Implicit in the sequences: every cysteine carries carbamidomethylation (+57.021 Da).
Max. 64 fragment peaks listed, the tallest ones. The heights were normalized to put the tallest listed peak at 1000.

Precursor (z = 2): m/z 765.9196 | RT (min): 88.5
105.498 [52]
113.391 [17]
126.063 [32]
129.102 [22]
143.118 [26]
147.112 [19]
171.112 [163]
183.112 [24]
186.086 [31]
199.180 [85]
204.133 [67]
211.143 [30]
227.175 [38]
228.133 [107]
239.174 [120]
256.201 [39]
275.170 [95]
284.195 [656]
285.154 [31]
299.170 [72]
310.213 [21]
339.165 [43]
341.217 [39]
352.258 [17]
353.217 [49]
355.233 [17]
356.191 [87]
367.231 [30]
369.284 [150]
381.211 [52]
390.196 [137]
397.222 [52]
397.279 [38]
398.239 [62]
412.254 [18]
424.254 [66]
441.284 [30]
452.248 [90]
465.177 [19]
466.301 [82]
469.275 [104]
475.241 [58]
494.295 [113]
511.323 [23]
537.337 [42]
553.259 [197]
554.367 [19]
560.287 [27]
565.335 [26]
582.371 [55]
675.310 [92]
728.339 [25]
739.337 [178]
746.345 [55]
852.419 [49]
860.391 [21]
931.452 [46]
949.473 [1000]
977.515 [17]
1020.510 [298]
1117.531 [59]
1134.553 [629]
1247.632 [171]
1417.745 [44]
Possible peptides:
#1 IGLINAPLWYDAGK - confident
Monoisotopic mass: 1529.8242 Da
Matched intensity: 81%
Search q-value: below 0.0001
Species: Marchantia polymorpha
Precursor neutral mass: 1529.825 Da
Peak assignments: y1-H2O+ = 129.102; a2+ = 143.118; y1+ = 147.112; b2+ = 171.112; internal NA = 186.086; internal LI-CO = 199.180; y2+ = 204.133; internal PL = 211.143; internal LI = 227.175; internal IN = 228.133; a3+ = 256.201; y3+ = 275.170; b3+ = 284.195; internal INA = 299.170; internal LIN = 341.217; a4+ = 369.284; y4+ = 390.196; internal PLW = 397.222; b4+ = 397.279; internal GLIN = 398.239; internal LINA = 412.254; internal WYD = 465.177; y8++ = 475.241; b5-NH3+ = 494.295; b5+ = 511.323; y5+ = 553.259; internal PLWY = 560.287; b6-NH3+ = 565.335; internal PLWYD = 675.310; y6+ = 739.337; internal PLWYDA = 746.345; y7+ = 852.419; y8+ = 949.473; y9+ = 1020.510; y10-NH3+ = 1117.531; y10+ = 1134.553; y11+ = 1247.632; y13+ = 1417.745

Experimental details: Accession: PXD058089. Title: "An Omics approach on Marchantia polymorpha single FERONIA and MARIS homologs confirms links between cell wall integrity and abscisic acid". The sample analysed here came from Marchantia polymorpha. The sample: run type: fraction series; material: thallus with rhizoids; pooled conditions: Tak-1, Tak-2, Mpfer-1, Mpmri-1; extract: strong cation exchange fractionation; fraction: SCX fraction 8. The proteins had been digested by trypsin. Note that the data were acquired on Q Exactive Plus with HCD fragmentation.